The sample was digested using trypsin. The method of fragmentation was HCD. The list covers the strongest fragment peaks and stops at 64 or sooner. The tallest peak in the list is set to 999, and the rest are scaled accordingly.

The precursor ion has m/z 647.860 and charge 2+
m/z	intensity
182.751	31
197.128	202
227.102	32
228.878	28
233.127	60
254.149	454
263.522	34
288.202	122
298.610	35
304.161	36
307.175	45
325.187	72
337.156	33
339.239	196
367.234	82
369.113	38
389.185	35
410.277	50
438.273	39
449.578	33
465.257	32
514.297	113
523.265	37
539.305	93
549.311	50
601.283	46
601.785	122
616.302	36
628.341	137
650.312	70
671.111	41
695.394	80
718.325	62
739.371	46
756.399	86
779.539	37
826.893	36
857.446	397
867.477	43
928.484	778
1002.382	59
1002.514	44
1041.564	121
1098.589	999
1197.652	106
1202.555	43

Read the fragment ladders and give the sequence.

The neutral mass calculated from the precursor m/z 647.860 and charge 2+ is 1293.705 Da.

Take water plus a proton (19.018) as the start and read the y series from the C-terminus:
y2 288.202: +269.184 = a mass that would fit L/I + R
y4 514.297: +226.095 = a mass that would fit E + P
y5 628.341: +114.044 = N
y6 756.399: +128.058 = Q
y7 857.446: +101.047 = T
y8 928.484: +71.038 = A
y9 1041.564: +113.080 = L/I
y10 1098.589: +57.025 = G
y11 1197.652: +99.063 = V
How far from the last y ion to MH+? 97.06 = P

b series, reading in from the N-terminus, initial value a proton (1.007):
b2 197.128: +196.121 = a mass that would fit P + V
b3 254.149: +57.021 = G
b4 367.234: +113.085 = L/I
b5 438.273: +71.039 = A

Putting the steps together: PVGLATQN[226.095 Da][269.184 Da]. This is not a full sequence. Read L as L or I.

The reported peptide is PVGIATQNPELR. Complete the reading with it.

PE accounts for the 226.095 gap (calc. 226.095).
LR accounts for the 269.184 gap (calc. 269.185).
Its calculated mass is 1293.704 Da, and the precursor gives 1293.705.

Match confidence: secure, 99%
Matched peaks:
1098.589 y10
928.484 y8
254.149 b3
857.446 y7
197.128 b2
339.239 a4
628.341 y5
288.202 y2
1041.564 y9
514.297 y4
1197.652 y11
756.399 y6
367.234 b4
410.277 a5
739.371 y6-NH3
438.273 b5
227.102 int. PE